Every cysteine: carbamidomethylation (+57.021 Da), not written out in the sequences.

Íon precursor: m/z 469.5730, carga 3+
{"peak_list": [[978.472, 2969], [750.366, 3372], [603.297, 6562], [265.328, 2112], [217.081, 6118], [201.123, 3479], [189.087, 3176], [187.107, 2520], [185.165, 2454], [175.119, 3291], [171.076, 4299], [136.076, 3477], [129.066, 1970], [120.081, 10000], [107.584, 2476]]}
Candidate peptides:
1. TDVIDLFYQHR 50%
2. TDVLDLFYQHR 50%
Leucine and isoleucine cannot be told apart here.
Assigned peaks, taking the likeliest candidate: immonium F 120.081, immonium Y 136.076, y1 175.119, a2 189.087, b2 217.081, y4 603.297, y5 750.366, y7 978.472

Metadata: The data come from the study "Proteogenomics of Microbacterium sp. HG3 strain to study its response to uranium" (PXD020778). The sample derives from Microbacterium sp. Proteins were separated by SDS-PAGE, gel bands were excised and digested with trypsin, and peptides were analysed by nanoLC-MS/MS with a 180-min gradient on a Q Exactive HF. Recorded for this sample: strain: HG3. The digestion used trypsin. Acquisition was done on Q Exactive HF.